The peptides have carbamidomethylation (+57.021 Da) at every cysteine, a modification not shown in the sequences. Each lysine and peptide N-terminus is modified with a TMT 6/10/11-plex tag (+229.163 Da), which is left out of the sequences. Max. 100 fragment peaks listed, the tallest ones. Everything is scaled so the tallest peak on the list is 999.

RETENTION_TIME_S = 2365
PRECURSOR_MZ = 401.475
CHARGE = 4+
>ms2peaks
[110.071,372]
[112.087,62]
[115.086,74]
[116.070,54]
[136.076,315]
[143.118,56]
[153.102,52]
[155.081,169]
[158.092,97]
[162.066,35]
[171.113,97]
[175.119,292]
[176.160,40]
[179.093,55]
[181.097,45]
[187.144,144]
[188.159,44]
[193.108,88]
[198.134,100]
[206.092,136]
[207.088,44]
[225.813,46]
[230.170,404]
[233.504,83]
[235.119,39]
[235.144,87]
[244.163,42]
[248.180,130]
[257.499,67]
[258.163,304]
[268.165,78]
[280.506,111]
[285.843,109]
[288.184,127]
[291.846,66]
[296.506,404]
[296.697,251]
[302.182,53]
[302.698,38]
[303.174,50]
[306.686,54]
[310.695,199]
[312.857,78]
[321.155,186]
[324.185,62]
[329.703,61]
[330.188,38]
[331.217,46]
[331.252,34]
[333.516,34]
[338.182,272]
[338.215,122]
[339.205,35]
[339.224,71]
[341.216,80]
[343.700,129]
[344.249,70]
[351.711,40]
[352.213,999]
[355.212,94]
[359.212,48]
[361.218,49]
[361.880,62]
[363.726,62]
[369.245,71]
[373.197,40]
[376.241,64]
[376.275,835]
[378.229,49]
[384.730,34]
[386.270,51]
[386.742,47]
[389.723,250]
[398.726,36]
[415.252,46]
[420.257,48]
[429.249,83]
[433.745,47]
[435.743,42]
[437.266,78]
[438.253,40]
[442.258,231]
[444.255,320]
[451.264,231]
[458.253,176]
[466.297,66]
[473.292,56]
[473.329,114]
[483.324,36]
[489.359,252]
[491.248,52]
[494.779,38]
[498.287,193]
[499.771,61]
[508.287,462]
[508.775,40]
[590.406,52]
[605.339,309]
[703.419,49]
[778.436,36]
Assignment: ERPPS[+79.9663]HTLK
Conf.: high
Alternative assignments: none
Modifications: phosphorylation on S5
Molecular formula: C62[13C]8H118N17[15N]2O21P
Calculated mass: 1601.8696 Da
Source protein: Autism susceptibility gene 2 protein (AUTS2, Q8WXX7)
Location: 1246-1254
Organism: Homo sapiens
Residues the ladder does not order: S5-H6
Annotated peaks: 376.28 -> y1, 230.17 -> cleaved tag, 110.07 -> H immonium, 258.16 -> b2++, 489.36 -> y2, 389.72 -> b5-H3PO4++, 498.29 -> b2-NH3, 458.25 -> b6-H3PO4++, 355.21 -> b4++, 112.09 -> R-NH3 immonium, 306.69 -> b3++, 590.41 -> y3, 359.21 -> b1, 331.22 -> a1, 508.78 -> b7-H3PO4++, 778.44 -> b5-H3PO4

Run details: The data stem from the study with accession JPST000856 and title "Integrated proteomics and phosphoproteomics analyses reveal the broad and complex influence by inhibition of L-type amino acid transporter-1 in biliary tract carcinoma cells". The biological source of the sample is Homo sapiens. Experimental condition: strain: KKU-213; material: biliary tract cancer cells; extract: IMAC phosphopeptide enrichment. Digestion was done with trypsin. Measured on Q Exactive.